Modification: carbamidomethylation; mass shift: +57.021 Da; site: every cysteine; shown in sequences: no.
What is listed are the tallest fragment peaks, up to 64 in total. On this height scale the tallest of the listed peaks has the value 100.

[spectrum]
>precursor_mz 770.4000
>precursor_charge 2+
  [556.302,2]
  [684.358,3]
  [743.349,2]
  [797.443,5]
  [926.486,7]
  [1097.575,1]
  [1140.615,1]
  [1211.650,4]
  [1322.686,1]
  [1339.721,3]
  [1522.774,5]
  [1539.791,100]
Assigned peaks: 556.302 (y4) | 684.358 (y5) | 797.443 (y6) | 926.486 (y7) | 1140.615 (y8) | 1211.650 (y9) | 1339.721 (y10) | 743.349 (b6) | 1097.575 (b9) | 1322.686 (y10-17) | 1539.791 (p)
Candidates:
#1 AEQAK[hydroxyisobutyryl]EIQLMHR | 0.90
PTMs: hydroxyisobutyrylation on K5; Chemical formula: C65H110N20O21S; Monoisotopic mass: 1538.7875 Da; Matched intensity: 96%; Backbone bonds with an ion: 8 of 11; Taxon: Mus musculus; Measured neutral mass: 1538.785 Da; Order taken from the database: A1-E2, M10-R12

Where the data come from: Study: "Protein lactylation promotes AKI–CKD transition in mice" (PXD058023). The biological material was derived from Mus musculus. Sample details: material: kidney. The proteins underwent trypsin digestion. MS instrument: timsTOF Pro. The peak lists were processed by MaxQuant, which moves fragments of known charge to their 1+ m/z.